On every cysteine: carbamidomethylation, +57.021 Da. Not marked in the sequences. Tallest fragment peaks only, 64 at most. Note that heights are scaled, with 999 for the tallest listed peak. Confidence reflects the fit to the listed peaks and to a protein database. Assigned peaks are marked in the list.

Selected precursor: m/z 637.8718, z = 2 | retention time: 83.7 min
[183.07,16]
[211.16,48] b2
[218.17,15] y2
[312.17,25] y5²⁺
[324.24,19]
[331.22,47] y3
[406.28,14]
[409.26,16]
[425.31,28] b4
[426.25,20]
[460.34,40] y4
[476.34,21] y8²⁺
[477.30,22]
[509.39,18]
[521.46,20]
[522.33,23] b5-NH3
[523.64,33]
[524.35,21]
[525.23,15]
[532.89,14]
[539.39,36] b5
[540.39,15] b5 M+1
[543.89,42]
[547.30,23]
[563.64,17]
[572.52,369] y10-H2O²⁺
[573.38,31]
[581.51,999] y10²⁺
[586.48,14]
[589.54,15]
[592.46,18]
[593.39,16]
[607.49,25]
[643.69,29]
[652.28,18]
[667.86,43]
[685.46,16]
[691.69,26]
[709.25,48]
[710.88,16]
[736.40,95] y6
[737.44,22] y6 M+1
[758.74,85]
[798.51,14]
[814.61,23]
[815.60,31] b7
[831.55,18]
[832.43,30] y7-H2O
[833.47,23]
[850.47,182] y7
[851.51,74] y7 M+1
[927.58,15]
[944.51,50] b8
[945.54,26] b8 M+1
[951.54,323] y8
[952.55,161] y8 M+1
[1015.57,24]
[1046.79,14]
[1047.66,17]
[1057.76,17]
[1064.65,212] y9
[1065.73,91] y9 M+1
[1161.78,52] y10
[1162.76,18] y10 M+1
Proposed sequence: LPLTNLYEIAK [99%]
Molecular formula: C60H99N13O17
Monoisotopic mass: 1273.7282 Da
Error: +0.7 ppm
Share of listed intensity explained: 78%
Protein: Rho termination factor-like N-terminal domain-containing protein (mhp359, Q600U5)
Protein positions: 240-250
Organism: Mesomycoplasma hyopneumoniae
Measured neutral mass: 1273.729 Da

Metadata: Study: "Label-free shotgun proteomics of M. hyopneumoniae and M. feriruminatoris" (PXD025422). The study covers Mesomycoplasma hyopneumoniae 232 and Mycoplasma feriruminatoris. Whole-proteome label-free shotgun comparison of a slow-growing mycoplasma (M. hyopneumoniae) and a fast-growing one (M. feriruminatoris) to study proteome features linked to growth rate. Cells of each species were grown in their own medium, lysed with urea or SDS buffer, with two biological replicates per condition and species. Sample details: strain: 232; material: cells; medium: Hayflick medium without glucose with 0.5% sodium pyruvate; time: 48 h growth. Digestion protease: trypsin. Acquired on LTQ Orbitrap Velos with CID. MS2 resolution: low (0.5 m/z tolerance).